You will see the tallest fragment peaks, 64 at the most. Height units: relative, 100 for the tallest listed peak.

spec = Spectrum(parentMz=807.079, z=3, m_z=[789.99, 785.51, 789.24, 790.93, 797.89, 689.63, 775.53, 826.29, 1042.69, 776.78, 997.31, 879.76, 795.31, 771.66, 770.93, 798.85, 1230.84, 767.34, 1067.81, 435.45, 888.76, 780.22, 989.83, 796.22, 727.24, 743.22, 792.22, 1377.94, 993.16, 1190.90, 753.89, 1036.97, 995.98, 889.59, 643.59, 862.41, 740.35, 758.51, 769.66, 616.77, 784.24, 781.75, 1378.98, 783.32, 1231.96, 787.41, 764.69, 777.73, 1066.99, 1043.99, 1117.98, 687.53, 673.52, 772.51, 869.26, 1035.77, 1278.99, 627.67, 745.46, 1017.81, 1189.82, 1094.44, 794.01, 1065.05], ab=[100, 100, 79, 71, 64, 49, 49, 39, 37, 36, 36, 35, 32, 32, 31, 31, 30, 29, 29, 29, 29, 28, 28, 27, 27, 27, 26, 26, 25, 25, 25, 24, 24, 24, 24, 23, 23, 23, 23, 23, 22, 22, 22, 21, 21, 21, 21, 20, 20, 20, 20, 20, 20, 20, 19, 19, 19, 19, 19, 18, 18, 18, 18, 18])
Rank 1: VDAGGDFIITQLFYDTDLFLR (99%)
Mods: none
Calculated mass: 2418.2107 Da
Intensity explained: 25%
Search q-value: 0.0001
Protein: methylenetetrahydrofolate reductase (NADH) (SELMODRAFT_146279, D8RDX1)
Residues: 182-202
Species: Selaginella moellendorffii
Observed mass: 2418.215 Da
Fragment assignments:
b13(2+): 689.63
b8: 775.53
y8: 1042.69
y14(2+) or y7: 879.76
b14(2+): 770.93
b12: 1230.84
y18(2+): 1067.81
y3: 435.45
b9: 888.76
b13: 1377.94
b18(2+): 993.16
b13 M+1: 1378.98
b12 M+1: 1231.96
y6: 764.69
b19(2+): 1066.99
y9: 1189.82

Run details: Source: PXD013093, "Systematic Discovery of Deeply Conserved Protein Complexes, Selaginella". The analysed material came from Selaginella moellendorffii. enzyme=trypsin. Analysis was carried out on Orbitrap Fusion Lumos. Fragment tolerance: 0.5 m/z.